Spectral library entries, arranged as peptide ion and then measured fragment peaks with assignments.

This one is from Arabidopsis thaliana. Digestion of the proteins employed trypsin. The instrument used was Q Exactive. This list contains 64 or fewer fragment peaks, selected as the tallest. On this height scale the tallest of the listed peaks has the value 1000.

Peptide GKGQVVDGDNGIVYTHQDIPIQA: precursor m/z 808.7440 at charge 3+
942.449   1000 "b18++" | 998.991   745 "b19++" | 984.989   247
1104.052   194 "b21++" | 933.934   177 "b18-NH3++" | 428.259   164 "y4+"
1502.732   141 | 1200.517   127 | 1140.566   121 "b12+"
856.416   117 "b9+" | 339.215   106 | 1414.615   103
684.368   91 "b7+" | 1027.486   87 "b11+" | 744.325   85
1047.503   81 "b20++" | 1698.771   74 | 1315.556   73
884.933   65 "b17++" | 645.265   61 | 758.346   61
1428.633   57 | 1239.628   57 "b13+" | 773.341   56
482.197   53 "internal THQD" | 1448.610   52 | 1403.711   49
470.273   46 "b5+" | 970.451   45 "b10+" | 1365.261   44
569.333   38 "b6+" | 1117.540   33 | 829.421   32
990.982   30 | 949.459   27 | 494.225   25
976.971   25 | 792.346   24 | 847.970   24
595.280   23 | 820.902   22 "b16++" | 620.910   20
Match probability: 99%

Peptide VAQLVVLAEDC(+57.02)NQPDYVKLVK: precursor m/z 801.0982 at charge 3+
961.570   1000 "y8+" | 871.411   763 | 1478.724   613 "y12+"
896.449   603 "y15++" | 1678.813   538 "y14+" | 945.978   464 "y16++"
995.520   410 "y17++" | 1607.765   408 "y13+" | 1052.051   354 "y18++"
839.909   304 "y14++" | 412.259   292 "b4+" | 955.456   224
951.474   211 | 857.412   200 | 1394.683   195
1151.586   191 "y20++" | 697.860   183 | 511.326   158 "b5+"
816.441   155 | 941.467   144 | 447.230   141
487.359   125 "y4+" | 1072.613   121 "y9-NH3+" | 718.248   120
739.870   117 "y12++" | 1089.631   103 "y9+" | 359.263   99 "y3+"
804.886   90 | 792.393   89 | 884.452   89
384.270   88 | 986.503   84 "y17-H2O++" | 682.354   83 "y11++"
341.207   80 | 775.516   75 | 749.487   73 "y6+"
835.398   64 | 603.316   60 "internal PDYVK" | 710.342   57
566.270   53 | 528.277   49
Match probability: 99%